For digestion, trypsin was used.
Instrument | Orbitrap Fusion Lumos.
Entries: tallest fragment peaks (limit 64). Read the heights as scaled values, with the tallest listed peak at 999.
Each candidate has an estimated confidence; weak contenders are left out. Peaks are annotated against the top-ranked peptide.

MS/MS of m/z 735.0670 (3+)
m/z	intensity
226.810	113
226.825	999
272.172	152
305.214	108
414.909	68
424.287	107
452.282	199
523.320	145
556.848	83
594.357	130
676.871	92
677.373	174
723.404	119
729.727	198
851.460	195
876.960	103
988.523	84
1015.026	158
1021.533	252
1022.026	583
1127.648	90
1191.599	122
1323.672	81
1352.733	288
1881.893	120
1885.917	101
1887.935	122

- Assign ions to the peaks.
  272.172: y2 +PR, 1352.733: y9, 676.871: y9++, 452.282: b1 +[+304.2071]-F, 523.320: b2 +A, 594.357: b3 +A, 723.404: b4 +E, 851.460: b5 +Q, 1191.599: b8 +PEN, 424.287: a1, 305.214: whole tag

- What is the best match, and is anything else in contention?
  [+304.2071]-FAAEQPENGK[+304.2071]NHPR (firm, 99%)

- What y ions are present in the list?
  y2 and y9.

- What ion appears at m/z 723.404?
  You are looking at b4 at m/z 723.404, which corresponds to the first 4 residues (FAAE), charge 1+.